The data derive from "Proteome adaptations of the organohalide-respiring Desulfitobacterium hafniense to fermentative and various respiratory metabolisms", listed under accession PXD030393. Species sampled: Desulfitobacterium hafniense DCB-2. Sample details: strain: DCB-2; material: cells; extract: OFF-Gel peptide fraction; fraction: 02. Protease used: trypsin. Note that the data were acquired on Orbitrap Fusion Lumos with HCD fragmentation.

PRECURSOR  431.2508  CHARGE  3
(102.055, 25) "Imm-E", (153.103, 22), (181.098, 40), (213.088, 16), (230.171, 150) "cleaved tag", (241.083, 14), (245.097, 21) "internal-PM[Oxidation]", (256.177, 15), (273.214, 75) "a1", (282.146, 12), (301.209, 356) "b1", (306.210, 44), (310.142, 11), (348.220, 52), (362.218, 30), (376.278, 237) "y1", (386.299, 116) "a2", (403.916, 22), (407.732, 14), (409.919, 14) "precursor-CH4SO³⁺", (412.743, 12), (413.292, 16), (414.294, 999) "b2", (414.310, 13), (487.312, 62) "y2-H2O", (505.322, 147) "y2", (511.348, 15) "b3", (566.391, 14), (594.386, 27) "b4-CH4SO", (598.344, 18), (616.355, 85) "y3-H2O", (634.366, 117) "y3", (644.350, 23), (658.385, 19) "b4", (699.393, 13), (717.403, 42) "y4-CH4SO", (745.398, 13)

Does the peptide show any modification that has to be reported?
Yes. Mods: a TMT 6/10/11-plex tag on the N-terminus, oxidation on M4 and a TMT 6/10/11-plex tag on K7.

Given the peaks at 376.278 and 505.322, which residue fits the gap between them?
The residue matching the gap of 129.044 is glutamate (E), residue mass 129.043.

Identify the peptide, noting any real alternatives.
1. [TMT6plex]-ALPM[Oxidation]EEK[TMT6plex] (prob. 99%)

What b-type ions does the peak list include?
b1, b2, b3 and b4.

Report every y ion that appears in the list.
y1, y2 and y3.